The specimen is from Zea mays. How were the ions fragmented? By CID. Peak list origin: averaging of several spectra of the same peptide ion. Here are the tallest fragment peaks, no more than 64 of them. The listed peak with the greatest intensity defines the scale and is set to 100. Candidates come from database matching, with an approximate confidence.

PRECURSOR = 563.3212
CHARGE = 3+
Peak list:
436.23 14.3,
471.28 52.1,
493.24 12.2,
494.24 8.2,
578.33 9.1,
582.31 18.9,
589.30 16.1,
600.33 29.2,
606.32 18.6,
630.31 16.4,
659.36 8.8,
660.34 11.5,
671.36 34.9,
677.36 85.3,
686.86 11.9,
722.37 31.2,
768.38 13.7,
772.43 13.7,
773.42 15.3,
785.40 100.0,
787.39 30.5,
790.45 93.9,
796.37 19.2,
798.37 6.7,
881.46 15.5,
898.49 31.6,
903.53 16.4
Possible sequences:
  QAHVGIALLNAEPVQK	99%
Intensity explained: 84%
Cleavages seen: 9 of 15
Order not fixed by the main ion series: Q1-V4, P13-K16
Assignments: y(4) (471.28) | y(5) (600.33) | y(6) (671.36) | y(7) (785.40) | y(8) (898.49) | b(4) (436.23) | b(5) (493.24) | b(6) (606.32) | b(7) (677.36) | b(8) (790.45) | b(9) (903.53) | y(5)-18 (582.31) | y(7)-17 (768.38) | y(8)-17 (881.46) | b(6)-17 (589.30) | b(7)-18 (659.36) | b(7)-17 (660.34) | b(8)-18 (772.43) | b(8)-17 (773.42) | a(6) (578.33) | b(5) isotope (494.24)